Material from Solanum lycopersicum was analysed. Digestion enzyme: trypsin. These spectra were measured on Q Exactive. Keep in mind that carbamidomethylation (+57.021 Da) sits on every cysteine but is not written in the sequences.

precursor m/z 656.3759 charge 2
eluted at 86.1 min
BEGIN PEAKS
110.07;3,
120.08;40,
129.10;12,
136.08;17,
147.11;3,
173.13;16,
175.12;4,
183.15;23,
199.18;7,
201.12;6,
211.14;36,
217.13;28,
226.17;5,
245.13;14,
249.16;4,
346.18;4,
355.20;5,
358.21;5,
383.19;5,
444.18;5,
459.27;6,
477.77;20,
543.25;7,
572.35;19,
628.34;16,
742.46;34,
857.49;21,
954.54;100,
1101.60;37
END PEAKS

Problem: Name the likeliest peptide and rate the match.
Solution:
  LPFPDGILINGR: 0.99

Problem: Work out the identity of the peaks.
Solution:
120.08 → immonium F
175.12 → y1
183.15 → a2
211.14 → b2
217.13 → internal-PF-CO
245.13 → internal-PF
346.18 → y3
358.21 → b3
383.19 → internal-PDGI
459.27 → y4
477.77 → y9²⁺
572.35 → y5
742.46 → y7
857.49 → y8
954.54 → y9
1101.60 → y10